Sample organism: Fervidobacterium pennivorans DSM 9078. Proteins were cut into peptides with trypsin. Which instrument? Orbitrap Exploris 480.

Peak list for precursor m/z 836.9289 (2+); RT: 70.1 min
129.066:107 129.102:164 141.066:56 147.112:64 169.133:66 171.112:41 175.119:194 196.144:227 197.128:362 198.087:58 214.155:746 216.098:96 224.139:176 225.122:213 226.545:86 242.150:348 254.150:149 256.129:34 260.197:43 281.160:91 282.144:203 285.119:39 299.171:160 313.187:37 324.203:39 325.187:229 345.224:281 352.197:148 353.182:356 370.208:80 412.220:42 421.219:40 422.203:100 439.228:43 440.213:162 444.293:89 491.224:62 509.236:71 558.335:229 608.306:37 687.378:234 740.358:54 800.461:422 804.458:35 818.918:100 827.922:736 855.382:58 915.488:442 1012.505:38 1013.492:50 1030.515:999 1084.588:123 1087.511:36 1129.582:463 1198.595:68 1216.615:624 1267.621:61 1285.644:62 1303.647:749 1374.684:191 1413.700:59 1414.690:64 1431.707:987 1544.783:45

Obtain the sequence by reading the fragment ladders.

The 2+ precursor ion, m/z 836.9289, has neutral mass 1671.843 Da.

Reading from the C-terminal end, the y series starts at water plus a proton (19.018):
y1 175.119: +156.101 = R
y3 345.224: +170.105 = maybe A + V, or G + L/I; order not shown
y4 444.293: +99.069 = V
y5 558.335: +114.042 = N
y6 687.378: +129.043 = E
y7 800.461: +113.083 = L/I
y8 915.488: +115.027 = D
y9 1030.515: +115.027 = D
y10 1129.582: +99.067 = V
y11 1216.615: +87.033 = S
y12 1303.647: +87.032 = S
y13 1374.684: +71.037 = A
y14 1431.707: +57.023 = G
y15 1544.783: +113.076 = L/I
From the last y ion up to MH+: 128.07 = Q

b ladder as read from the N-terminus, with a proton (1.007) as the base:
b2 242.150: +241.143 = maybe L/I + Q; order not shown
b3 299.171: +57.021 = G
b4 370.208: +71.037 = A

Combined: QLGASSVDDLENV[gap 170.105]R. These steps give only the mass of each gap. L is written for L/I.

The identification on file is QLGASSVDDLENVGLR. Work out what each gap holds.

- GL: calculated 170.106, observed 170.105
The peptide's calculated mass is 1671.843 Da.

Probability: 99%
Assigned peaks: 129.066 (int(GA)), 171.112 (int(LG)), 175.119 (y1+), 198.087 (int(GAS-H2O)), 214.155 (a2+), 216.098 (int(GAS)), 224.139 (b2-H2O+), 225.122 (b2-NH3+), 242.150 (b2+), 281.160 (b3-H2O+), 282.144 (b3-NH3+), 299.171 (b3+), 345.224 (y3+), 352.197 (b4-H2O+), 353.182 (b4-NH3+), 370.208 (b4+), 439.228 (b5-H2O+), 440.213 (b5-NH3+), 444.293 (y4+), 558.335 (y5+), 687.378 (y6+), 740.358 (b8-H2O+), 800.461 (y7+), 827.922 (prec-H2O++), 855.382 (b9-H2O+), 915.488 (y8+), 1012.505 (y9-H2O+), 1013.492 (y9-NH3+), 1030.515 (y9+), 1129.582 (y10+), 1198.595 (y11-H2O+), 1216.615 (y11+), 1285.644 (y12-H2O+), 1303.647 (y12+), 1374.684 (y13+), 1413.700 (y14-H2O+), 1414.690 (y14-NH3+), 1431.707 (y14+), 1544.783 (y15+)